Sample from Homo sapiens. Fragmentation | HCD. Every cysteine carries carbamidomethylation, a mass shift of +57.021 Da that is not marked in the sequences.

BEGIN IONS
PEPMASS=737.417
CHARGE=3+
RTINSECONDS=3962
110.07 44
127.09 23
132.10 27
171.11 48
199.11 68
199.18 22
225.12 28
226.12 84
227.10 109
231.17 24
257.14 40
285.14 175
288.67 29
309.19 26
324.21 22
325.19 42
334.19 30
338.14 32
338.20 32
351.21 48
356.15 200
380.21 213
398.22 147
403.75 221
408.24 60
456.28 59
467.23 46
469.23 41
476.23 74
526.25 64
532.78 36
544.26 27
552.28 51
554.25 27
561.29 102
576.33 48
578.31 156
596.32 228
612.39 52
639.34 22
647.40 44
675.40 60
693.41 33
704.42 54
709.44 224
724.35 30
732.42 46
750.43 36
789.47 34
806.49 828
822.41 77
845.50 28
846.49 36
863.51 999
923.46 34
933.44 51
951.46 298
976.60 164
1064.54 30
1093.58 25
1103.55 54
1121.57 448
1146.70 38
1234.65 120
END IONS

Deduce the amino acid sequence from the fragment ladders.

The precursor is at m/z 737.417, its charge is 3+, and its neutral mass is 2209.229 Da.

The y ladder begins at 19.018 (water plus a proton) and is read from the C-terminus:
y1 132.10: +113.08 = L/I
y2 231.17: +99.07 = V
y4 456.28: +225.11 = a gap that may be P + Q (this step gives no order)
y5 612.39: +156.11 = R
y6 709.44: +97.05 = P
y7 806.49: +97.05 = P
y8 863.51: +57.02 = G
y9 976.60: +113.09 = L/I
y11 1146.70: +170.10 = a gap that may be A + V, or G + L/I (this step gives no order)
Final y -> MH+: 1063.54 = a gap of unknown composition

The b-ion series, read from the N-terminus, with a start of 1.007 (one proton):
b2 285.14: +284.13 = a gap that may be F + H (this step gives no order)
b3 398.22: +113.08 = L/I
b5 596.32: +198.10 = a gap that may be P + T (this step gives no order)
b7 822.41: +226.09 = a gap that may be E + P (this step gives no order)
b8 951.46: +129.05 = E
b9 1064.54: +113.08 = L/I
b10 1121.57: +57.03 = G
b11 1234.65: +113.08 = L/I

Reading, N- to C-terminus: [284.13 Da]L[198.10 Da][226.09 Da]ELGLLGPPR[225.11 Da]VL (unresolved stretches are given as masses). L stands for leucine or isoleucine, which have the same mass.

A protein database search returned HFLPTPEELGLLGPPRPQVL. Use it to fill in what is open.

284.13 = HF (calculated 284.127)
198.10 = PT (calculated 198.100)
226.09 = PE (calculated 226.095)
225.11 = PQ (calculated 225.111)
Calculated mass 2209.226 Da; observed 2209.229 Da.

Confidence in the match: near certain, 99%
Ion assignments: y1 = 132.10 | y2 = 231.17 | y4 = 456.28 | y5 = 612.39 | y6 = 709.44 | y7 = 806.49 | y7(2+) = 403.75 | y8 = 863.51 | y9 = 976.60 | y11 = 1146.70 | b2 = 285.14 | b3 = 398.22 | b5 = 596.32 | b7 = 822.41 | b8 = 951.46 | b8(2+) = 476.23 | b9 = 1064.54 | b9(2+) = 532.78 | b10 = 1121.57 | b10(2+) = 561.29 | b11 = 1234.65 | y7-NH3 = 789.47 | y8-NH3 = 846.49 | y14-H2O(2+) = 750.43 | b3-H2O = 380.21 | b5-H2O = 578.31 | b8-H2O = 933.44 | b8-H2O(2+) = 467.23 | b10-H2O = 1103.55 | b10-H2O(2+) = 552.28 | a2 = 257.14 | a8 = 923.46 | internal LG = 171.11 | internal PT = 199.11 | internal PQ = 226.12 | internal PE = 227.10 | internal PQV = 325.19 | internal PEE-H2O = 338.14 | internal PPR = 351.21 | internal PEE = 356.15 | internal GPPR = 408.24 | internal PEEL = 469.23 | internal PEELG = 526.25 | internal PTPEE = 554.25 | internal PPRPQ = 576.33 | internal PEELGL = 639.34 | internal PPRPQV = 675.40 | Imm-H = 110.07